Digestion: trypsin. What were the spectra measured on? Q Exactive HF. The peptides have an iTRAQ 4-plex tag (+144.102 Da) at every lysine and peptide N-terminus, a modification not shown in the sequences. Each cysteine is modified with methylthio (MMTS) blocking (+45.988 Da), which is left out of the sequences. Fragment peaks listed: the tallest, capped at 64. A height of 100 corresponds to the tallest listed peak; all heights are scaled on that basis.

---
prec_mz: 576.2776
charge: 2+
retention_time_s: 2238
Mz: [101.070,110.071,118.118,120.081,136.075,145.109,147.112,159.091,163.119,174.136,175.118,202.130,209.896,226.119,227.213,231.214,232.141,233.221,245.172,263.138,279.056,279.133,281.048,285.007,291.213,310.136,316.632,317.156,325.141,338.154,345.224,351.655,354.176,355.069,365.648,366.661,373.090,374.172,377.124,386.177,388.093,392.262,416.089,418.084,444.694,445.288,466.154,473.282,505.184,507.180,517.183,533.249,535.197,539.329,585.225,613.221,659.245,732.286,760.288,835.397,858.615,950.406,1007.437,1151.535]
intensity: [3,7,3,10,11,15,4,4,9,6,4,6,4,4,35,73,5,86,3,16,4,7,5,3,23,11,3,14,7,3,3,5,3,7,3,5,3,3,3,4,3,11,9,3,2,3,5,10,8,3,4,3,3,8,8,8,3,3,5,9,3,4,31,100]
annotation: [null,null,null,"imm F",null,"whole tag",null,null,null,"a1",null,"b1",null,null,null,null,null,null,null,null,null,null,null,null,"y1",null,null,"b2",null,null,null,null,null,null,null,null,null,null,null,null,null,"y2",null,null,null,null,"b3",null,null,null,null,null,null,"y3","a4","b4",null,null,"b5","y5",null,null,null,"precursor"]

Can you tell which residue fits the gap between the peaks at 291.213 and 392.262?
Delta = 101.049; match: threonine (T) (residue mass 101.048).

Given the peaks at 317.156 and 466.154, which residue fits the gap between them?
gap=148.998; residue=cysteine (C) with methylthio (MMTS) blocking; residue mass=148.997

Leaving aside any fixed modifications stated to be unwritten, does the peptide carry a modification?
No modification to report.

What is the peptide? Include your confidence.
GDCFFTK [99%]

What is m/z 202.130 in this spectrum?
The ion b1 gives the peak at m/z 202.130; it corresponds to the first residue (G), charge 1+.